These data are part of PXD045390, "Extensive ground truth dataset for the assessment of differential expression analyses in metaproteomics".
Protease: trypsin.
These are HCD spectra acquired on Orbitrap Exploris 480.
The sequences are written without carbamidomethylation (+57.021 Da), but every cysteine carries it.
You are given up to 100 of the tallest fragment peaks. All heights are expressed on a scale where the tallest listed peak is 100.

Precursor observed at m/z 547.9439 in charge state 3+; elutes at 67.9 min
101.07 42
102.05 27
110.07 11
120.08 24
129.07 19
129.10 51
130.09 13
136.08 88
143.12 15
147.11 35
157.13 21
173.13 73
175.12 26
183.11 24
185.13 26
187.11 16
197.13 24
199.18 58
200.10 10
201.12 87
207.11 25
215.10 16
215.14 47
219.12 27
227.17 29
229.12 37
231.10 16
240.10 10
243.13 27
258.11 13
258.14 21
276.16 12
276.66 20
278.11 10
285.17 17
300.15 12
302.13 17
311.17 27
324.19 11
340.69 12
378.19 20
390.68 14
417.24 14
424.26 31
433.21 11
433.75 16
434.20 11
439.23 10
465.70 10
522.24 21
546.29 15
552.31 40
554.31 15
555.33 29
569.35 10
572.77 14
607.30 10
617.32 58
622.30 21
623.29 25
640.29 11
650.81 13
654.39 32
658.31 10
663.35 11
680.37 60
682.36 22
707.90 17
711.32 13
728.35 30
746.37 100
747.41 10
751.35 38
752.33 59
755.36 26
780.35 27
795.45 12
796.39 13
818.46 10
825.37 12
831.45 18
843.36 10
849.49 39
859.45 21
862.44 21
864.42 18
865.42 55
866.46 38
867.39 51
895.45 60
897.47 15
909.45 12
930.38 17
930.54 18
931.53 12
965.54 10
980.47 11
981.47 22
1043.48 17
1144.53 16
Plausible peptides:
#1 EIVSGILSDEGHETR, probability 90%
Molecular formula: C68H112N20O27
Monoisotopic mass: 1640.8006 Da
Mass error: +5.7 ppm
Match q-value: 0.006
Neutral mass: 1640.810 Da
Residues the ladder does not order: E1-I2, G5-I6, D9-E10, G11-T14
Fragment assignments: 102.05 a1+, 110.07 imm. H, 175.12 y1+, 215.14 a2+, 243.13 b2+, 300.15 y5++, 324.19 b3-H2O+, 465.70 y8++, 522.24 y9++, 607.30 y11++, 650.81 y12++, 843.36 y7+, 930.38 y8+, 1043.48 y9+